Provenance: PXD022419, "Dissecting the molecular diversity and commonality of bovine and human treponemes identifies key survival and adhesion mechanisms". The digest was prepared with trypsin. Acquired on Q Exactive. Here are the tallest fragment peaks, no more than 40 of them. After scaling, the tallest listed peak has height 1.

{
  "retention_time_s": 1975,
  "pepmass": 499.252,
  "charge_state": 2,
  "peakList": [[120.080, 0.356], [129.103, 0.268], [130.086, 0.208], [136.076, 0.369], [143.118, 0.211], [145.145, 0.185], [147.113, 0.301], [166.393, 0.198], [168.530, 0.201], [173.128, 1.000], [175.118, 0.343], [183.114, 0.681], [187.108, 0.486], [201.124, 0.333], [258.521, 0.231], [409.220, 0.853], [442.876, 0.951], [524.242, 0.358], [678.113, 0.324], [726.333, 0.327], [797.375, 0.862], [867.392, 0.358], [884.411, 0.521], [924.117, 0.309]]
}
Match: LSATTDFSR - firm, 99%
Mods: none
Bond coverage: 6 of 8
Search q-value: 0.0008
Order taken from the database: F7-S8
Assigned peaks: 120.08 (immonium F); 173.13 (a2); 175.12 (y1); 183.11 (b2-H2O); 201.12 (b2); 409.22 (y3); 524.24 (y4); 726.33 (y6); 797.38 (y7); 867.39 (y8-NH3); 884.41 (y8)